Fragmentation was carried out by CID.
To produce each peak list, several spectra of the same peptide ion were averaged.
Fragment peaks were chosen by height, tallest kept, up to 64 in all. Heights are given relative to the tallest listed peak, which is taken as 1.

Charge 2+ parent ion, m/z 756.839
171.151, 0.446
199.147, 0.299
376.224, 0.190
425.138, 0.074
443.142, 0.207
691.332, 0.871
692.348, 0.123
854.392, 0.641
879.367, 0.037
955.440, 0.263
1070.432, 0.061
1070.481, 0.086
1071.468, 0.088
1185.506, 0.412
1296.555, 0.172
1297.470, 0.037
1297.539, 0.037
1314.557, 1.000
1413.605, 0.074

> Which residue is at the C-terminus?
Lysine, written K.

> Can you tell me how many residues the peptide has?
Its length is 14 residues.

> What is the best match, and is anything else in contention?
VVEDDTYGEEASAK [99%]

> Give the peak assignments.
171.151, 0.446 [a2]
199.147, 0.299 [b2]
376.224, 0.190 [y4]
425.138, 0.074 [?]
443.142, 0.207 [?]
691.332, 0.871 [y7]
692.348, 0.123 [?]
854.392, 0.641 [y8]
879.367, 0.037 [b8]
955.440, 0.263 [y9]
1070.432, 0.061 [?]
1070.481, 0.086 [y10]
1071.468, 0.088 [y10 13C]
1185.506, 0.412 [y11]
1296.555, 0.172 [y12-H2O]
1297.470, 0.037 [?]
1297.539, 0.037 [y12-NH3]
1314.557, 1.000 [y12]
1413.605, 0.074 [y13]

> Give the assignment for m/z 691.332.
m/z 691.332 is assigned as y7, that is, the last 7 residues (GEEASAK), charge 1+.

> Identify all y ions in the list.
y4, y7, y8, y9, y10, y11, y12 and y13.